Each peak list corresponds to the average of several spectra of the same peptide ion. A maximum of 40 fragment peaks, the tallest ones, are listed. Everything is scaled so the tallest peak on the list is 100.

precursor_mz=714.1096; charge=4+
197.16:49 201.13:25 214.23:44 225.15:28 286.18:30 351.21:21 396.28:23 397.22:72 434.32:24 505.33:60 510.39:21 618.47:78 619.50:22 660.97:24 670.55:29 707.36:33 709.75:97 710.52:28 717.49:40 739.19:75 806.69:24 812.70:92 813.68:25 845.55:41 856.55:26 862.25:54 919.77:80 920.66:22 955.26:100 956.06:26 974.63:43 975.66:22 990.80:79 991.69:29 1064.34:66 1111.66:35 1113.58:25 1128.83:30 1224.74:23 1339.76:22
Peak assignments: 434.32 is y4; 505.33 is y5; 618.47 is y6; 717.49 is y7; 845.55 is y8; 974.63 is y9; 1111.66 is y10; 1224.74 is y11; 1339.76 is y12; 739.19 is y13^2; 812.70 is y14^2; 862.25 is y15^2; 919.77 is y16^2; 955.26 is y17^2; 990.80 is y18^2; 660.97 is y18^3; 1064.34 is y19^2; 1128.83 is y20^2; 225.15 is b2-17; 396.28 is b4-18; 397.22 is b4-17; 510.39 is b5-17; 856.55 is b8-18; 1113.58 is b11-18; 806.69 is b15-18^2; 214.23 is a2; 670.55 is y12^2 or b18^3; 619.50 is y6 M+1; 975.66 is y9 M+1
Putative IDs: {"QLGDLAEFAADVFHDLHEQVIATSAR": "near certain"}
PTMs: none

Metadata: In terms of species, the sample is from Zea mays. MS2 fragmentation method: HCD. The fragment scans are low resolution (about ±0.5 m/z).